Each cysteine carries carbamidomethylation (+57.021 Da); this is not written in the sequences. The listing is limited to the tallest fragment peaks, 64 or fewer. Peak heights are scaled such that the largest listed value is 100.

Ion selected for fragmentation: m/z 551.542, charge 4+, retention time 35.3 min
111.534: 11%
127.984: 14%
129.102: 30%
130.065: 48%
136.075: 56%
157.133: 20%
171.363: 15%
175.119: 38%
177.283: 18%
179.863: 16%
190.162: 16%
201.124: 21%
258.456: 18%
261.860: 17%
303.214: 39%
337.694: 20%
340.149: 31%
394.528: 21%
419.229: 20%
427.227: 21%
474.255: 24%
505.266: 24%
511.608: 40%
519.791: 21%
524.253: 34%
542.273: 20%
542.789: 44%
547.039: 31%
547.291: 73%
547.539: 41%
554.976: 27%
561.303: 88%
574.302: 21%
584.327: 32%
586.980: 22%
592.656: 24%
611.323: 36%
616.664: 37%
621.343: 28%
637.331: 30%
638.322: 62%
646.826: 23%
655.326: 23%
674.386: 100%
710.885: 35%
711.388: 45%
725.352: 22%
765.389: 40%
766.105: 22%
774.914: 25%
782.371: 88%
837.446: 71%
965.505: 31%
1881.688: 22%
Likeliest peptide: QDLANLQKQQAQYLEEKR, 0.99
Modified residues: none
Calculated mass: 2202.1393 Da
Intensity explained: 59%
Backbone bonds with an ion: 10 of 17
Protein: A-kinase anchor protein 13 (AKAP13, Q12802)
Protein's organism: Homo sapiens
Observed mass: 2202.139 Da
Order not fixed by the main ion series: Q1-A4, N5-L6, Q9-A11
Annotated peaks:
111.534: 11% "?"
127.984: 14% "?"
129.102: 30% "?"
130.065: 48% "?"
136.075: 56% "immonium Y"
157.133: 20% "?"
171.363: 15% "?"
175.119: 38% "y1"
177.283: 18% "?"
179.863: 16% "?"
190.162: 16% "?"
201.124: 21% "?"
258.456: 18% "?"
261.860: 17% "?"
303.214: 39% "y2"
337.694: 20% "y5²⁺"
340.149: 31% "b3-NH3"
394.528: 21% "?"
419.229: 20% "y6²⁺"
427.227: 21% "int ANLQ"
474.255: 24% "y11³⁺"
505.266: 24% "?"
511.608: 40% "?"
519.791: 21% "?"
524.253: 34% "b5-H2O"
542.273: 20% "?"
542.789: 44% "?"
547.039: 31% "p-H2O⁴⁺"
547.291: 73% "p-NH3⁴⁺"
547.539: 41% "p-NH3⁴⁺ M+1"
554.976: 27% "?"
561.303: 88% "y4"
574.302: 21% "y9-NH3²⁺"
584.327: 32% "?"
586.980: 22% "?"
592.656: 24% "y14³⁺"
611.323: 36% "b11-NH3²⁺"
616.664: 37% "?"
621.343: 28% "?"
637.331: 30% "b6-H2O"
638.322: 62% "b6-NH3"
646.826: 23% "y10²⁺"
655.326: 23% "?"
674.386: 100% "y5"
710.885: 35% "y11²⁺"
711.388: 45% "y11²⁺ M+1"
725.352: 22% "?"
765.389: 40% "b13²⁺"
766.105: 22% "?"
774.914: 25% "y12²⁺"
782.371: 88% "?"
837.446: 71% "y6"
965.505: 31% "y7"
1881.688: 22% "?"

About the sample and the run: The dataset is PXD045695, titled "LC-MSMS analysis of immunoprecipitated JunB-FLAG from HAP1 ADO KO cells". This sample is of Homo sapiens origin. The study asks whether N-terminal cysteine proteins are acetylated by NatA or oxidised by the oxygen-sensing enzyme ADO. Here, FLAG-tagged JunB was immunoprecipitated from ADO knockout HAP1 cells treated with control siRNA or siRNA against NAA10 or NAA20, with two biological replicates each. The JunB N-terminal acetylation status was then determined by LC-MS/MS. Protease used: trypsin. Instrument: Orbitrap Eclipse, HCD.